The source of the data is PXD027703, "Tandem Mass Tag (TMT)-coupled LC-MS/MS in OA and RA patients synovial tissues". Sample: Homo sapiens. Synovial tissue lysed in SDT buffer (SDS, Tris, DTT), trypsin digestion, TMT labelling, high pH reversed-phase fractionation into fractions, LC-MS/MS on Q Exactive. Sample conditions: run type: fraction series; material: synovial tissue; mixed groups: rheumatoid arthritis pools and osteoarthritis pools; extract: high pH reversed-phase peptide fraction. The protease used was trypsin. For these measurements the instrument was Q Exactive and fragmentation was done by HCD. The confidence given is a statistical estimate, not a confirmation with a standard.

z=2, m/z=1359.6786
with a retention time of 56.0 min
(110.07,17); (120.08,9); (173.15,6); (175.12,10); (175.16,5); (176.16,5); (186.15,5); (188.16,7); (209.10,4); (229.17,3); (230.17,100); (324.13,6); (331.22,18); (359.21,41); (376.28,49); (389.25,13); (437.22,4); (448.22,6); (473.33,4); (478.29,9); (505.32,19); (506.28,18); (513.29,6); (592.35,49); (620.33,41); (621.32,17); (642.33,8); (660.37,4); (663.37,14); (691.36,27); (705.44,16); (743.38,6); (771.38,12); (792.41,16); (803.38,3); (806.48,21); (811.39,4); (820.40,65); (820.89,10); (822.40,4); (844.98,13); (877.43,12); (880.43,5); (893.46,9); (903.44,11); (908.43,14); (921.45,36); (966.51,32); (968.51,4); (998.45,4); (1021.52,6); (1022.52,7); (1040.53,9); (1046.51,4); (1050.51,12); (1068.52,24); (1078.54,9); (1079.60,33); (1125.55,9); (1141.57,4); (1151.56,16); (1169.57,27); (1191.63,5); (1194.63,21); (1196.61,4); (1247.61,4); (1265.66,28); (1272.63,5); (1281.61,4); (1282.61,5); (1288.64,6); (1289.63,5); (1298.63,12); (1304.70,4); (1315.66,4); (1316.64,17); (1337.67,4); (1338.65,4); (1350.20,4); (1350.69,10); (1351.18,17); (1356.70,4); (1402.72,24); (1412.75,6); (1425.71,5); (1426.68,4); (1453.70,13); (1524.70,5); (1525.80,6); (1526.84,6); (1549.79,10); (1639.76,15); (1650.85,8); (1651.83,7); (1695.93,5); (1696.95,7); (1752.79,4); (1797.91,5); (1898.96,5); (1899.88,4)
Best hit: (tmt)-EFNAETFTFHADIC(cam)TLSEK(tmt)
Assignment confidence: 99%
Modifications: a TMT 6/10/11-plex tag on the N-terminus, carbamidomethylation on C14 and a TMT 6/10/11-plex tag on K19
Formula: C116[13C]8H186N26[15N]2O38S
Monoisotopic mass: 2717.3413 Da
Precursor error: +0.5 ppm
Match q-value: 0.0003
Protein's organism: Homo sapiens
Order not shown by the fragments: none
Ions assigned:
y(1): 376.28
y(2): 505.32
y(3): 592.35
y(4): 705.44
y(5): 806.48
y(6): 966.51
y(7): 1079.60
y(8): 1194.63
y(9): 1265.66
y(10): 1402.72
y(11): 1549.79
y(12): 1650.85
y(13): 1797.91
y(14): 1898.96
b(1): 359.21
b(2): 506.28
b(3): 620.33
b(4): 691.36
b(5): 820.40
b(6): 921.45
b(7): 1068.52
b(8): 1169.57
b(9): 1316.64
b(10): 1453.70
b(12): 1639.76
b(5)-NH3: 803.38
b(6)-H2O: 903.44
b(7)-H2O: 1050.51
b(8)-H2O: 1151.56
b(9)-H2O: 1298.63
b(12)-H2O²⁺: 811.39
a(1): 331.22
a(2): 478.29
a(4): 663.37
a(5): 792.41
a(6): 893.46
a(7): 1040.53
a(8): 1141.57
a(9): 1288.64
a(10): 1425.71
parent-NH3²⁺: 1351.18
HA internal: 209.10
HAD internal: 324.13
HADI internal: 437.22
imm. H: 110.07
imm. F: 120.08
whole tag: 230.17